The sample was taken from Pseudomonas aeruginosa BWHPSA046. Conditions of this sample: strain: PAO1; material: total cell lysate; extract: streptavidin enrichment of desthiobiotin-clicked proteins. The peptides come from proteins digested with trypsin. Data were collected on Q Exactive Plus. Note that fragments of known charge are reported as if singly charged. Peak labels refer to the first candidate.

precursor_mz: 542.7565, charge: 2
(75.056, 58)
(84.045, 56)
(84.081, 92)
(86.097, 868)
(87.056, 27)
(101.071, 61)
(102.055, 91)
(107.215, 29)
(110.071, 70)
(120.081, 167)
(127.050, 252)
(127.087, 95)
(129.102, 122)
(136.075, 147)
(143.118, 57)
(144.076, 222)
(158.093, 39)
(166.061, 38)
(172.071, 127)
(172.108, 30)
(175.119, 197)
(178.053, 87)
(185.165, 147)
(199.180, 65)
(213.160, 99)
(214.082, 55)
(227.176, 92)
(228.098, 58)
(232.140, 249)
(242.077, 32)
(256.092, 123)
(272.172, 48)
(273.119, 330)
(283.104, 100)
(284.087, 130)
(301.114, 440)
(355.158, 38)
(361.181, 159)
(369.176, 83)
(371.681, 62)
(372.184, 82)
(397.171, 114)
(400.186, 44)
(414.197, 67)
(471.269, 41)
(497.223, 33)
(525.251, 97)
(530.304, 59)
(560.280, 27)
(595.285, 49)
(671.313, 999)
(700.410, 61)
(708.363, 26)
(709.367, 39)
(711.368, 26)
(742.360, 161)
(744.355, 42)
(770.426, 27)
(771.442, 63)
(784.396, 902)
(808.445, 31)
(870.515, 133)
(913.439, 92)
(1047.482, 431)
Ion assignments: imm E-H2O at 84.045 | imm L/I at 86.097 | imm N at 87.056 | imm E at 102.055 | imm F at 120.081 | imm Y at 136.075 | a1 at 144.076 | y1-NH3 at 158.093 | b1 at 172.071 | y1 at 175.119 | y2 at 232.140 | a2 at 273.119 | b2-H2O at 283.104 | b2-NH3 at 284.087 | b2 at 301.114 | y3 at 361.181 | b3-NH3 at 397.171 | b3 at 414.197 | y5 at 671.313 | y6 at 784.396 | y7 at 913.439
Likeliest peptide: (cam)-NELFYEGR (confidence 75%)
Neutral mass: 1083.498 Da